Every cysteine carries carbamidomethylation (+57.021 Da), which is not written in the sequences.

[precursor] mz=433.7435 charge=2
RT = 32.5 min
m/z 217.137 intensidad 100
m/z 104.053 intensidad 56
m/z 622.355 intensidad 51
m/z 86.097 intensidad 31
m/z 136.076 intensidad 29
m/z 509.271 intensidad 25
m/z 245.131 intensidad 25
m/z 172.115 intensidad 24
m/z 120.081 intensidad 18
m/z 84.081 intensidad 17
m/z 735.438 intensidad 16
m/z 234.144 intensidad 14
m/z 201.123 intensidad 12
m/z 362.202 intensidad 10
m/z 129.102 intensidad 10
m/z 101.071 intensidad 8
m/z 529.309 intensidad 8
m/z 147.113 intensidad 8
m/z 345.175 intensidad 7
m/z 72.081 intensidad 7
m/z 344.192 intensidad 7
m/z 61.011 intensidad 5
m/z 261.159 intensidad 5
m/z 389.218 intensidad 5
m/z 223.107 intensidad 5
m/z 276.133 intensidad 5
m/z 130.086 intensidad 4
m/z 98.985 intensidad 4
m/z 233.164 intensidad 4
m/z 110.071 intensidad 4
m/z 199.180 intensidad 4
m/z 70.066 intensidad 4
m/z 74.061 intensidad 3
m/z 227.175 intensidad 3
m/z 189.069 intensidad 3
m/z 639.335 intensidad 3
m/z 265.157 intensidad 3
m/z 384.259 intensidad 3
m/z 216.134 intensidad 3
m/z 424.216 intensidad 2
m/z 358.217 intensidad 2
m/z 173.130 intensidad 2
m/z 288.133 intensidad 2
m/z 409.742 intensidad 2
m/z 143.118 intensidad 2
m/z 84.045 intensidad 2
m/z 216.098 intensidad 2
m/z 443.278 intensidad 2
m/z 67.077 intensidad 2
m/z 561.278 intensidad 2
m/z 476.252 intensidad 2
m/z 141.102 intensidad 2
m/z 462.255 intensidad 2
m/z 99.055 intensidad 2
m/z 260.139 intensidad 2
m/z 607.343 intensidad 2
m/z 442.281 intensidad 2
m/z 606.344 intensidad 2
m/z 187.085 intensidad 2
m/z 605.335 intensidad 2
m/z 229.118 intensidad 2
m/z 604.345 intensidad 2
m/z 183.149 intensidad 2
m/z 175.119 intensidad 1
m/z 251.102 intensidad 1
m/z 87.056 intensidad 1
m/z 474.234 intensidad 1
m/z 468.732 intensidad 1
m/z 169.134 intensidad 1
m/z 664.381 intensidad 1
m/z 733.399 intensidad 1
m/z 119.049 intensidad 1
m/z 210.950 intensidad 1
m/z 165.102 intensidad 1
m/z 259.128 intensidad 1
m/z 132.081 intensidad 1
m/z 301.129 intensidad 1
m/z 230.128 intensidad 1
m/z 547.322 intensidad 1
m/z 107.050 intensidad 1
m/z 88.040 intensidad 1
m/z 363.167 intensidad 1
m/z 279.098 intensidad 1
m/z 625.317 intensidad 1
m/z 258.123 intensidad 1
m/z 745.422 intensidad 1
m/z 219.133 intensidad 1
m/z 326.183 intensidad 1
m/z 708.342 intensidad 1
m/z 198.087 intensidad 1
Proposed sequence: MLLFQSK
Est. probability: 99%
Other candidates: nothing close
Modified residues: none; Theoretical neutral mass: 865.4732 Da; Matched intensity: 71%; Protein match: Amidase domain-containing protein (NEZAVI_LOCUS15011, A0A9P0HTQ5); Residues: 406-412; Species: Nezara viridula; Stretches of unproven order: none
Fragment assignments: 84.045 imm(Q-NH3), 84.081 imm(K-NH3), 86.097 imm(L/I), 101.071 imm(Q), 104.053 imm(M), 120.081 imm(F), 129.102 y1-H2O, 130.086 y1-NH3, 147.113 y1, 198.087 internal QS-H2O, 199.180 internal LL-CO, 216.098 internal QS, 216.134 y2-H2O, 217.137 a2, 227.175 internal LL, 233.164 internal LF-CO, 234.144 y2, 245.131 b2, 261.159 internal LF, 276.133 internal FQ, 344.192 y3-H2O, 345.175 y3-NH3, 358.217 b3, 362.202 y3, 363.167 internal FQS, 389.218 internal LFQ, 476.252 internal LFQS, 509.271 y4, 604.345 y5-H2O, 622.355 y5, 735.438 y6

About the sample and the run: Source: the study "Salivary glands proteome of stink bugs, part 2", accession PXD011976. Taxon: Nezara viridula. Sample details: material: salivary glands; sex and stage: mature female; extract: soluble protein extract, trypsin digest. Proteolysis was carried out with trypsin. Data acquired on Q Exactive Plus.